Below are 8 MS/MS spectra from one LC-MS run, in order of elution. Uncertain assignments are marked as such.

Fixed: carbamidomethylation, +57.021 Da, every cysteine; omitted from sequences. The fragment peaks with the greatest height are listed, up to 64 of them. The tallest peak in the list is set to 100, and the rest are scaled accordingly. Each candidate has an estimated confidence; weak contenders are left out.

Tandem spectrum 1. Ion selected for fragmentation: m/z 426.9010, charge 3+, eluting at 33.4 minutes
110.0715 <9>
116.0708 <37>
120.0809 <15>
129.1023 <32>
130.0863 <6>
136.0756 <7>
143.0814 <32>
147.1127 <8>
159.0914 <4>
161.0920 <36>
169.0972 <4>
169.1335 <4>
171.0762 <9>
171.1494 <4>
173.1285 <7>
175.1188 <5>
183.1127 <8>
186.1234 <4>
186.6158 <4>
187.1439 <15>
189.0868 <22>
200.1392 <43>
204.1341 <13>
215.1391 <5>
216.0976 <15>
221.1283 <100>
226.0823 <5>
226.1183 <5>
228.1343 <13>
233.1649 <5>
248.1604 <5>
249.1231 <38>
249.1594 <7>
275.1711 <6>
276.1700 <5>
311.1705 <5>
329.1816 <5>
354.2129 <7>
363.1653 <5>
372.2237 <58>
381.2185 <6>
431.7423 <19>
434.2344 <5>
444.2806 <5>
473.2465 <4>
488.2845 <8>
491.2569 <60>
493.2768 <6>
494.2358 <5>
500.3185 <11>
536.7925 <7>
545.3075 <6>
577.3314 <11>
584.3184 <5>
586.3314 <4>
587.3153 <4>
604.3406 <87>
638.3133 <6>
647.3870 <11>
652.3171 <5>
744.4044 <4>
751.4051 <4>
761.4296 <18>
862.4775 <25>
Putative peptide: STNLTNFKPAGK via the M+1 peak
Probability correct: 99%
Labelled peaks:
ion	m/z
y1	147.1127
y2	204.1341
y3	275.1711
y4	372.2237
y4^2+	186.6158
y5	500.3185
y6	647.3870
y7	761.4296
y7^2+	381.2185
y8	862.4775
y8^2+	431.7423
y9^2+	488.2845
y10^2+	545.3075
b2	189.0868
y1-H2O	129.1023
y1-NH3	130.0863
y2-H2O	186.1234
y4-H2O	354.2129
y7-NH3	744.4044
y10-NH3^2+	536.7925
y11-NH3^2+	587.3153
b2-H2O	171.0762
a2	161.0920
int PAG	226.1183
int TNL-H2O	311.1705
int TNL	329.1816
int TNF	363.1653
int TNFK	491.2569
Imm-F	120.0809

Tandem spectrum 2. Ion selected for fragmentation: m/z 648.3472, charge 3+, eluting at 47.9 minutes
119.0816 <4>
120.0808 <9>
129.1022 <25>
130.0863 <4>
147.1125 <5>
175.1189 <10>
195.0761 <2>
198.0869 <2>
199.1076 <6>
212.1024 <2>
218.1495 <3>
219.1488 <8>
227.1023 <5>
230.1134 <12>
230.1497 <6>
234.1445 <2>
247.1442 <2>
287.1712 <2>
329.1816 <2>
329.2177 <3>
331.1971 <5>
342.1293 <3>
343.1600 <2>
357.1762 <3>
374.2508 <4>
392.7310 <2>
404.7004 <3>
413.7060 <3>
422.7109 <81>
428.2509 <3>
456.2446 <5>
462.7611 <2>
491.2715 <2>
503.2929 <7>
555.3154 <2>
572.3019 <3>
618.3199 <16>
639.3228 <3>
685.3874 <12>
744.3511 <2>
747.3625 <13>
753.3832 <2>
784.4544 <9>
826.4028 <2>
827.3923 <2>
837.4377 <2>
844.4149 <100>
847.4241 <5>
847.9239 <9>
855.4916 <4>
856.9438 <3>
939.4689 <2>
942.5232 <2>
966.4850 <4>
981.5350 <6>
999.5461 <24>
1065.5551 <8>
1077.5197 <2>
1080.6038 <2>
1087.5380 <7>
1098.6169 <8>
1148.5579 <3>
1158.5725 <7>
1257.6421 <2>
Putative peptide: TKVDQLVASGVPEDEAKR via the M+1 peak
Probability correct: 99%
Labelled peaks:
ion	m/z
y1	175.1189
y3	374.2508
y4	503.2929
y5	618.3199
y6	747.3625
y7	844.4149
y7^2+	422.7109
y10	1087.5380
y11	1158.5725
y12	1257.6421
y16^2+	856.9438
b2	230.1497
b3	329.2177
b5	572.3019
b6	685.3874
b7	784.4544
b7^2+	392.7310
b8	855.4916
b8^2+	428.2509
b9	942.5232
b10	999.5461
b11	1098.6169
y7-H2O	826.4028
y7-NH3	827.3923
y7-H2O^2+	413.7060
b9-H2O^2+	462.7611
b10-H2O	981.5350
b10-H2O^2+	491.2715
b11-H2O	1080.6038
int PE-CO	199.1076
int PE	227.1023
int EAK	329.1816
int PED	342.1293
int VDQ	343.1600
int DQL	357.1762
int VDQL	456.2446

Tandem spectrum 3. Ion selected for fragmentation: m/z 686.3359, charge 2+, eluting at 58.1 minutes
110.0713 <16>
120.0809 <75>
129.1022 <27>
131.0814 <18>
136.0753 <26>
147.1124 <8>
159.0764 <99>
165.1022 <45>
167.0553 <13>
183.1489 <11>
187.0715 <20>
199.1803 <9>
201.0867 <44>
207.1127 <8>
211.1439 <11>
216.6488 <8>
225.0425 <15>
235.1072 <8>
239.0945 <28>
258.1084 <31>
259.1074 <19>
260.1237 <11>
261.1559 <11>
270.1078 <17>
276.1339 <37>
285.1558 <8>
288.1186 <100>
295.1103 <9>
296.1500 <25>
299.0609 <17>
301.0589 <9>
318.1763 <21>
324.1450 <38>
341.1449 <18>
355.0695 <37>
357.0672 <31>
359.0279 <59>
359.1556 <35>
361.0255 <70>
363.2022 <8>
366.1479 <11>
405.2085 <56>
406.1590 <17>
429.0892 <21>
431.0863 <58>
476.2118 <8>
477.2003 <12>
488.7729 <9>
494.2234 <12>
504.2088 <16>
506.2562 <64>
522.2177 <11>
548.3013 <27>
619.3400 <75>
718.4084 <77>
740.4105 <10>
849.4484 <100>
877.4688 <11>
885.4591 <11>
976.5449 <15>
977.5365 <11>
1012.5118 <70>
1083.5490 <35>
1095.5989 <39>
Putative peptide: TGEAYMVLTSGNK via the M+1 peak
Probability correct: 99%
Labelled peaks:
ion	m/z
y1	147.1124
y2	261.1559
y3	318.1763
y4	405.2085
y5	506.2562
y6	619.3400
y7	718.4084
y8	849.4484
y9	1012.5118
y10	1083.5490
b2	159.0764
b3	288.1186
b4	359.1556
b5	522.2177
y1-H2O	129.1022
b3-H2O	270.1078
b4-H2O	341.1449
b5-H2O	504.2088
a2	131.0814
a3	260.1237
a5	494.2234
int GE	187.0715
int EA	201.0867
int AY-CO	207.1127
int AY	235.1072
int GEA	258.1084
int YM	295.1103
int AYM	366.1479
Imm-Y	136.0753

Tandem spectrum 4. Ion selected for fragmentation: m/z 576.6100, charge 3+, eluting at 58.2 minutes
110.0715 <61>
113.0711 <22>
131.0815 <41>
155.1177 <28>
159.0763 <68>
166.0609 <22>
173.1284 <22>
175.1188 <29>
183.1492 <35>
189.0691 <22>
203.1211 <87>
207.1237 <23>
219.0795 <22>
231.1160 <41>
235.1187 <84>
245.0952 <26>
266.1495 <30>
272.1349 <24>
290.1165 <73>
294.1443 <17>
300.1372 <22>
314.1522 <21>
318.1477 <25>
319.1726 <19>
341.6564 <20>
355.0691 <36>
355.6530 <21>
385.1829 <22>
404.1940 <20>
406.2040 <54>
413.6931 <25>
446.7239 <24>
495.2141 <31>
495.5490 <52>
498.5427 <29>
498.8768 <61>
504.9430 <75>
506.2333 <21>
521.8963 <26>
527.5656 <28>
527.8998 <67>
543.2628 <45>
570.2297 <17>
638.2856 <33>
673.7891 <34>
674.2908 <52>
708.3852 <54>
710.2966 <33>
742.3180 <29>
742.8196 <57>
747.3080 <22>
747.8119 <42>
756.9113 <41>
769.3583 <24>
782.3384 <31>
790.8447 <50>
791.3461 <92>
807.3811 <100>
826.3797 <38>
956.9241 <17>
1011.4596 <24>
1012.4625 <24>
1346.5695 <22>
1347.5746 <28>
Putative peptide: SAHNYHPLPICFDR via the M+1 peak
Probability correct: 45%
Labelled peaks:
ion	m/z
y1	175.1188
y6	807.3811
y6^2+	404.1940
b2	159.0763
b6	710.2966
b6^2+	355.6530
y2-H2O	272.1349
a2	131.0815
Imm-H	110.0715

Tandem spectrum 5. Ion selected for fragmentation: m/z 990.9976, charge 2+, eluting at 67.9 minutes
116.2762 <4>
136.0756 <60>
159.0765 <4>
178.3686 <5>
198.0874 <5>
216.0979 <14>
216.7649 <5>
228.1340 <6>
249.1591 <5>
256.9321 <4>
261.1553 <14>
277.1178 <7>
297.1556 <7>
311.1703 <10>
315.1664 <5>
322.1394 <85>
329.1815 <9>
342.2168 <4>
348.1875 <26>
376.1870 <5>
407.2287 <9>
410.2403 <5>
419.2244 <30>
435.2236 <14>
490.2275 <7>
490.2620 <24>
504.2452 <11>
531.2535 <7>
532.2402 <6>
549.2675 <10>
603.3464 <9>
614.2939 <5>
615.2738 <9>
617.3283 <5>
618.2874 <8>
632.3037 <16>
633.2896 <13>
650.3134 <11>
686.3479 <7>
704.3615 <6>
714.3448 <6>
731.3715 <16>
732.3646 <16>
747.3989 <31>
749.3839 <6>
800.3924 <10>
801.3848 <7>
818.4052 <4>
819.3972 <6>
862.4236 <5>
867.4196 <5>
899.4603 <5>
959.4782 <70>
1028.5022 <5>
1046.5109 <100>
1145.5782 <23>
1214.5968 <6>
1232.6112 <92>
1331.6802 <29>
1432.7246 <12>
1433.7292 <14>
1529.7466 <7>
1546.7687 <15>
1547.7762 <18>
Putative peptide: TGYINTVSVSPDGSLAASGGK
Probability correct: 99%
Labelled peaks:
ion	m/z
y3	261.1553
y4	348.1875
y5	419.2244
y6	490.2620
y7	603.3464
y9	747.3989
y10	862.4236
y11	959.4782
y12	1046.5109
y13	1145.5782
y14	1232.6112
y15	1331.6802
y16	1432.7246
y17	1546.7687
b2	159.0765
b3	322.1394
b4	435.2236
b5	549.2675
b6	650.3134
b7	749.3839
y12-H2O	1028.5022
y14-H2O	1214.5968
y17-NH3	1529.7466
b5-H2O	531.2535
b5-NH3	532.2402
b6-H2O	632.3037
b6-NH3	633.2896
b7-H2O	731.3715
b8-H2O	818.4052
a4	407.2287
int NT-H2O	198.0874
int NT	216.0979
int IN	228.1340
int NTV-H2O	297.1556
int INT-H2O	311.1703
int NTV	315.1664
int INT	329.1815
Imm-Y	136.0756
y16 M+1	1433.7292
y17 M+1	1547.7762

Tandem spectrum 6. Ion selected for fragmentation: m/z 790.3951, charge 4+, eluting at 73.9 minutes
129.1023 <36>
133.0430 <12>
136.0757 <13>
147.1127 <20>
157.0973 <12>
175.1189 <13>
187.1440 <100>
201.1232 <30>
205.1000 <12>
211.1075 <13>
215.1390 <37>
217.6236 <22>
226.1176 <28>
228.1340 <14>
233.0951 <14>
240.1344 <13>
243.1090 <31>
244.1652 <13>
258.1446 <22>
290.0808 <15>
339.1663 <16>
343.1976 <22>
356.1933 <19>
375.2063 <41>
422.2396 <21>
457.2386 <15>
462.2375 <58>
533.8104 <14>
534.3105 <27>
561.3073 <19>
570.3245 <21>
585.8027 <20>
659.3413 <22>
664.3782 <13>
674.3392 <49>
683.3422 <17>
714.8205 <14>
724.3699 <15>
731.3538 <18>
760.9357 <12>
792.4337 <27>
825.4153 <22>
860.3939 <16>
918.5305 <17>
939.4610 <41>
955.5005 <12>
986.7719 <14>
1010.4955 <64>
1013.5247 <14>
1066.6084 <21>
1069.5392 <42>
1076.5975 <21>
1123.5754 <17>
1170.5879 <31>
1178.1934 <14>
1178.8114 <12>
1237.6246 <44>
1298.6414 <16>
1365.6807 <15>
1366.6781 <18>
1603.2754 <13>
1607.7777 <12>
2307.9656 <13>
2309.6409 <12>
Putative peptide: SGLCETVASSK(+114.04)ASIVQQGATGGYGAK(+114.04)GFAK
Probability correct: 30%
Labelled peaks:
ion	m/z
y1	147.1127
y4	422.2396
y5	664.3782
y7	792.4337
y8	955.5005
y10	1069.5392
y11	1170.5879
y11^2+	585.8027
y13	1298.6414
b3	258.1446
y1-H2O	129.1023
y2-NH3	201.1232
b3-H2O	240.1344
Imm-C(cam)	133.0430
Imm-Y	136.0757

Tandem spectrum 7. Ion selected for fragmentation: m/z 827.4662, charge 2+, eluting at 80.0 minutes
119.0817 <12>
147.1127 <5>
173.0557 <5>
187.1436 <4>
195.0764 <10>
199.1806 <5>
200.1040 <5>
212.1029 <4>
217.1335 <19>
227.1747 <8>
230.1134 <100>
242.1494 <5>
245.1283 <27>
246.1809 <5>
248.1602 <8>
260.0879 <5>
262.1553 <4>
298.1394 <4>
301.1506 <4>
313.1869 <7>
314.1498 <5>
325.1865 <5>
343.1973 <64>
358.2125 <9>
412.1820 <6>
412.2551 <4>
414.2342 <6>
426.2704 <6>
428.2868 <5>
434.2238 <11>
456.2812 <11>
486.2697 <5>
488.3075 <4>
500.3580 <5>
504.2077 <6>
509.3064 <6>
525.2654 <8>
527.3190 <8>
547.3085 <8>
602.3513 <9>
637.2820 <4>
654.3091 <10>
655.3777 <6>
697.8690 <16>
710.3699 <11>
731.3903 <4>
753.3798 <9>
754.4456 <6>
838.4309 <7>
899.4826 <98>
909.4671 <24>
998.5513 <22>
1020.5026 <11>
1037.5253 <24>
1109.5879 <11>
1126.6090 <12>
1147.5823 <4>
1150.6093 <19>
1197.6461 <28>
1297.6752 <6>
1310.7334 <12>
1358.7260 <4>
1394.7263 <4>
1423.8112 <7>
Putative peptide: TQLLAQVPAENLEVK via the M+1 peak
Probability correct: 99%
Labelled peaks:
ion	m/z
y1	147.1127
y2	246.1809
y4	488.3075
y5	602.3513
y6	731.3903
y8	899.4826
y9	998.5513
y10	1126.6090
y11	1197.6461
y12	1310.7334
y13	1423.8112
b2	230.1134
b3	343.1973
b4	456.2812
b5	527.3190
b6	655.3777
b7	754.4456
y10-NH3	1109.5879
b2-H2O	212.1029
b3-H2O	325.1865
b5-H2O	509.3064
a4	428.2868
int LL-CO	199.1806
int AQ	200.1040
int LL	227.1747
int QL	242.1494
int PAE	298.1394
int LAQ	313.1869
int PAEN	412.1820
int LAQV	412.2551
int QLLA	426.2704
int PAENL	525.2654
int PAENLE	654.3091

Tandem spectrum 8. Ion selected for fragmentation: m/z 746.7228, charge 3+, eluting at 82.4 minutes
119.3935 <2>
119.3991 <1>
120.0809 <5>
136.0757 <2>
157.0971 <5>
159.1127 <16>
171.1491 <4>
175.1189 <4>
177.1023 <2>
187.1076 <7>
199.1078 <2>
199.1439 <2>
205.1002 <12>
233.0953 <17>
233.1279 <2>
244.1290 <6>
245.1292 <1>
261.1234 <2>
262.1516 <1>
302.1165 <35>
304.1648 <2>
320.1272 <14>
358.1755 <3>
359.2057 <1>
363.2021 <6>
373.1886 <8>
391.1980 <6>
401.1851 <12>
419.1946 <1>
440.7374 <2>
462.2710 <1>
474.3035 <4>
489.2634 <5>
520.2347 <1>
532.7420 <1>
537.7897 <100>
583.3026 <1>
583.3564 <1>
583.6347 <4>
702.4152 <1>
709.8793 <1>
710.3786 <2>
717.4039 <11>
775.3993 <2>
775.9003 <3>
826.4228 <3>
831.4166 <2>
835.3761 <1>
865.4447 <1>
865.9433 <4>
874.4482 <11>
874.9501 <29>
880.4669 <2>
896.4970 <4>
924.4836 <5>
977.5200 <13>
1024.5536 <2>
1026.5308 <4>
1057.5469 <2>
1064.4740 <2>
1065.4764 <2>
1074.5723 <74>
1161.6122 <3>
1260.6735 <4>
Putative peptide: SVGFVPTMGSLHQGHLDLVSR via the M+1 peak
Probability correct: 99%
Labelled peaks:
ion	m/z
y1	175.1189
y2	262.1516
y4	474.3035
y6	702.4152
y8	896.4970
y9	1024.5536
y10	1161.6122
y13^2+	709.8793
y14^2+	775.3993
y16^2+	874.4482
b2	187.1076
b3	244.1290
b4	391.1980
y16-H2O^2+	865.4447
y16-NH3^2+	865.9433
b4-H2O	373.1886
a2	159.1127
a4	363.2021
Imm-F	120.0809
y13^2+ M+1	710.3786
y14^2+ M+1	775.9003
y16^2+ M+1	874.9501

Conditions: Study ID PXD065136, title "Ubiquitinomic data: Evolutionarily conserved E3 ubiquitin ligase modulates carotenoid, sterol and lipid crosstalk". Sample source (organism): Phaffia rhodozyma. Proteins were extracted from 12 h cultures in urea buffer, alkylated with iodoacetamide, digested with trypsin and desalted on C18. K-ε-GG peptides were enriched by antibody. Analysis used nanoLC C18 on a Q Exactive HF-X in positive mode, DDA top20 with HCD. Experimental condition: strain: CBS 6938; material: cells; time: 12 h culture; extract: K-ε-GG ubiquitin remnant peptide enrichment. Proteolytic enzyme: trypsin. Setup: Q Exactive HF-X, HCD.